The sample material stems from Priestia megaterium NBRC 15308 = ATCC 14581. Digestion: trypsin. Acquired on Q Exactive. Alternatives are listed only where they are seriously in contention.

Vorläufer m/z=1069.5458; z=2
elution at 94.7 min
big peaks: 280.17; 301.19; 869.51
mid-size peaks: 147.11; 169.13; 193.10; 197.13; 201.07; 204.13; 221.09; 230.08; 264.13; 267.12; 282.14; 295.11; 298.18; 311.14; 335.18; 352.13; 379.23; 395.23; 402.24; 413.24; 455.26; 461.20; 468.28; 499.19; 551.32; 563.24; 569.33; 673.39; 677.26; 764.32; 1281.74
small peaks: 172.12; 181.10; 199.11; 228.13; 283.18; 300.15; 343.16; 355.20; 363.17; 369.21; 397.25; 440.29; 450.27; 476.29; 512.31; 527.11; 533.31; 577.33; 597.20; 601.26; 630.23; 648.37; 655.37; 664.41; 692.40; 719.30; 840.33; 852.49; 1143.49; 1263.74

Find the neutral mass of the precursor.
In daltons, 2137.077, from (m/z − 1.00728) × 2.

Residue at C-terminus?
The residue is lysine (K).

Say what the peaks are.
147.11,y1 +K
204.13,y2 +G
301.19,y3 +P
402.24,y4 +T
673.39,y7 +TVA
869.51,y9 +PV
1281.74,y13
295.11,b2 +MY
352.13,b3 +G
283.18,y3-18
455.26,y5-18
1263.74,y13-18
840.33,b7-17
267.12,a2
280.17,internal PVT-18
282.14,internal PTT-18
298.18,internal PVT
300.15,internal PTT
343.16,internal DNL
369.21,internal VATP
397.25,internal PVTV
413.24,internal LPTT
468.28,internal PVTVA
569.33,internal PVTVAT

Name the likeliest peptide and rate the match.
MYGYDNLPTTLPVTVATPGK (near certain, 99%)